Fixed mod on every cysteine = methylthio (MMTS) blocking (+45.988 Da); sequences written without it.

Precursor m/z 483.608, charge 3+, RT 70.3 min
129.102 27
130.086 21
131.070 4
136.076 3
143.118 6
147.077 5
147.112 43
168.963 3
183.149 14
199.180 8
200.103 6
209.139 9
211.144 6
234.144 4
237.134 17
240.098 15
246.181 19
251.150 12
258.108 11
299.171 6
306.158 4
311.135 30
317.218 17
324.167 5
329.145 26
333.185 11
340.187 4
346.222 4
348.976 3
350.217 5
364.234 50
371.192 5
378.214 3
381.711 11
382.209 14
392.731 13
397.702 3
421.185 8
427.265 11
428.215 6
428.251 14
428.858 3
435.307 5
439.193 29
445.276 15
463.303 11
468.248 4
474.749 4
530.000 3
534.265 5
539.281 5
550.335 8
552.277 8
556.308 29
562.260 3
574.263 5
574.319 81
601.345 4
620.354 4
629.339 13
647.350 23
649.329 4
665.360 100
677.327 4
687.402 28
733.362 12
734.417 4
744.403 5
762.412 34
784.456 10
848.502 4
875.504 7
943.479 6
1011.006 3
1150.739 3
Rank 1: LLHVSDPLEQAVK
Certainty: very strong
PTMs: none
Theoretical neutral mass: 1447.8035 Da
Explained intensity: 85%
Bonds covered: 10 of 12
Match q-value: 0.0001
From protein: Uncharacterized protein (AXG93_1865s1270, A0A176WGR3)
Location: 721-733
Order not shown by the fragments: L1-H3
Assignments:
129.102 y1-H2O
130.086 y1-NH3
147.112 y1
183.149 PL-CO internal
199.180 a2
200.103 QA internal
209.139 HV-CO internal
211.144 PL internal
237.134 HV internal
240.098 EQ-H2O internal
246.181 y2
251.150 LH internal
258.108 EQ internal
299.171 QAV internal
306.158 HVS-H2O internal
311.135 EQA-H2O internal
317.218 y3
324.167 HVS internal
329.145 EQA internal
333.185 b6 2+
340.187 PLE internal
346.222 b3-H2O
350.217 LHV internal
364.234 b3
371.192 LEQ internal
381.711 b7 2+
392.731 y7 2+
427.265 y4-H2O
428.215 EQAV internal
428.251 y4-NH3
435.307 a4
439.193 HVSD internal
445.276 y4
463.303 b4
468.248 PLEQ internal
539.281 PLEQA internal
550.335 b5
556.308 y5-H2O
574.319 y5
647.350 b6-H2O
665.360 b6
687.402 y6
734.417 a7
744.403 b7-H2O
762.412 b7
784.456 y7
875.504 b8

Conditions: Sample: Marchantia polymorpha. The proteins were cleaved with trypsin. Spectra were acquired by HCD fragmentation; the instrument was Orbitrap Exploris 480.